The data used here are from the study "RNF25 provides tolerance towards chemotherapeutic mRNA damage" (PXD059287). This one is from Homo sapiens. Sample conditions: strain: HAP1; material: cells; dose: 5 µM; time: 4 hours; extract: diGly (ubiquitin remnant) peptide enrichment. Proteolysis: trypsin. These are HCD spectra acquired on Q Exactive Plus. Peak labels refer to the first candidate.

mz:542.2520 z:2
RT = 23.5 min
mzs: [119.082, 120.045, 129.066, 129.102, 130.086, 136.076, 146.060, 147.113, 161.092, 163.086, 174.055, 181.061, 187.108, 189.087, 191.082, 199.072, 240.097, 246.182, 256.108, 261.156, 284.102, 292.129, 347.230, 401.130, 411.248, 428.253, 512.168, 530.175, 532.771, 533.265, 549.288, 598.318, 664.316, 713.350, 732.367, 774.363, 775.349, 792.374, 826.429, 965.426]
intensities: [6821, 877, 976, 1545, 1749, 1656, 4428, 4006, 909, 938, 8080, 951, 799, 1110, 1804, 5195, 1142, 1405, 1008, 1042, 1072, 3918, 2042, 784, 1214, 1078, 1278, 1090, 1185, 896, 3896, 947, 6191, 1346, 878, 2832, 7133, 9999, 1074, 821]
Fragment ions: 147.113 -> y1 +K, 246.182 -> y2 +V, 347.230 -> y3 +T, 549.288 -> y5 +SD, 664.316 -> y6 +D, 792.374 -> y7 +Q, 292.129 -> b2 +TW(kyn), 129.102 -> y1-H2O, 130.086 -> y1-NH3, 774.363 -> y7-H2O, 775.349 -> y7-NH3, 965.426 -> y8-NH3
Sequence: TW(kyn)QDSDTVK
Confidence: 0.90
Alternatives: none
Error: +1.3 ppm | Explained intensity: 47% | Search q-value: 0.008 | From protein: Torsin-1A-interacting protein 2 (TOR1AIP2, Q8NFQ8) | Protein's organism: Homo sapiens